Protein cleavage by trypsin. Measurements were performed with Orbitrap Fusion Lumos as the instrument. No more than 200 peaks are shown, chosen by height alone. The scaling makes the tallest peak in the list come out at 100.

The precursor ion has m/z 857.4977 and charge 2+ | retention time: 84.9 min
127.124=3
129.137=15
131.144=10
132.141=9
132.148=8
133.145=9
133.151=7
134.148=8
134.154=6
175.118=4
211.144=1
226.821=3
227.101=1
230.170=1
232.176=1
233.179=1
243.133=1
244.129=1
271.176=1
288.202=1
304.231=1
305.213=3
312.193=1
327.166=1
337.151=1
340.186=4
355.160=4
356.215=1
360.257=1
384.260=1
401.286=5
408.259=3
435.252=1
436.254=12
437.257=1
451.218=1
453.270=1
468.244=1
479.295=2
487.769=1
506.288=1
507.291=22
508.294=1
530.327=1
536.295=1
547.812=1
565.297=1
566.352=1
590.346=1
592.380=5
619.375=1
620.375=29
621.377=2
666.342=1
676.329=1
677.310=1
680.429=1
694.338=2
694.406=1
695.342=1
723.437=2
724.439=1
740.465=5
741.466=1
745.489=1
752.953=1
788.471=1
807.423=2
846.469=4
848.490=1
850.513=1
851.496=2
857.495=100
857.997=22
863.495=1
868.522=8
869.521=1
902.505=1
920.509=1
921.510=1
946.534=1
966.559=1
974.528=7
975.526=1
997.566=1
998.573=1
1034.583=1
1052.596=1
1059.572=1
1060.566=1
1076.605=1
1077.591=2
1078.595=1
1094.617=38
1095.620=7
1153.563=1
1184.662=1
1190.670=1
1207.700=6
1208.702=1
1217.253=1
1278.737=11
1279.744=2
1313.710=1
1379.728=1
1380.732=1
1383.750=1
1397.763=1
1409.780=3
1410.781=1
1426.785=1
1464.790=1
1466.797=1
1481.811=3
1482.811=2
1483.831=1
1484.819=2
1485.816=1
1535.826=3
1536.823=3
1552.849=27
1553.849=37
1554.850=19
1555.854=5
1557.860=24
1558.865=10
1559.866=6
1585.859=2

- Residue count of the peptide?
  It contains 12 residues.

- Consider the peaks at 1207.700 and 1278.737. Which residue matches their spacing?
  The interval measures 71.037 and matches alanine (A), residue mass 71.037.

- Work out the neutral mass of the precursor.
  Using (m/z − 1.00728) × 2, the mass is 1712.981 Da.

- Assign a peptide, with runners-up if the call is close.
  [TMTpro]-MAIPEQPLEILR
ID confidence: 99%

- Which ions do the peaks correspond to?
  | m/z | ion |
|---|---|
| 127.12 | tag reporter |
| 129.14 | tag reporter |
| 131.14 | tag reporter |
| 132.14 | tag reporter |
| 132.15 | tag reporter |
| 133.15 | tag reporter |
| 133.15 | tag reporter |
| 134.15 | tag reporter |
| 134.15 | tag reporter |
| 175.12 | y1 |
| 211.14 | internal IP |
| 227.10 | internal PE |
| 243.13 | internal LE |
| 271.18 | y2-NH3 |
| 288.20 | y2 |
| 305.21 | cleaved tag |
| 337.15 | internal PEQ-H2O |
| 340.19 | internal IPE |
| 355.16 | internal PEQ |
| 356.22 | internal LEI |
| 384.26 | y3-NH3 |
| 401.29 | y3 |
| 408.26 | a1 |
| 436.25 | b1 |
| 437.26 | b1 M+1 |
| 453.27 | internal PLEI |
| 468.24 | internal IPEQ |
| 479.30 | a2 |
| 507.29 | b2 |
| 508.29 | b2 M+1 |
| 530.33 | y4 |
| 547.81 | y9++ |
| 565.30 | internal PEQPL |
| 566.35 | internal PLEIL |
| 592.38 | a3 |
| 620.38 | b3 |
| 621.38 | b3 M+1 |
| 694.34 | internal PEQPLE |
| 695.34 | internal PEQPLE M+1 |
| 723.44 | y6-NH3 |
| 724.44 | y6-NH3 M+1 |
| 740.47 | y6 |
| 741.47 | y6 M+1 |
| 846.47 | b5 |
| 848.49 | precursor-H2O++ |
| 850.51 | y7-H2O |
| 851.50 | y7-NH3 |
| 857.50 | precursor++ |
| 858.00 | precursor++ M+1 |
| 868.52 | y7 |
| 869.52 | y7 M+1 |
| 946.53 | a6 |
| 974.53 | b6 |
| 975.53 | b6 M+1 |
| 997.57 | y8 |
| 998.57 | y8 M+1 |
| 1076.61 | y9-H2O |
| 1077.59 | y9-NH3 |
| 1078.60 | y9-NH3 M+1 |
| 1094.62 | y9 |
| 1095.62 | y9 M+1 |
| 1184.66 | b8 |
| 1190.67 | y10-NH3 |
| 1207.70 | y10 |
| 1208.70 | y10 M+1 |
| 1278.74 | y11 |
| 1279.74 | y11 M+1 |
| 1313.71 | b9 |
| 1426.79 | b10 |

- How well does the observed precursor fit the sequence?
  Expected m/z 857.4983; deviation -0.7 ppm.

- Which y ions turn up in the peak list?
  y1, y2, y3, y4, y6, y7, y8, y9, y10 and y11.

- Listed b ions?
  b1, b2, b3, b5, b6, b8, b9 and b10.

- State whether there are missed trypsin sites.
  Missed sites: 0.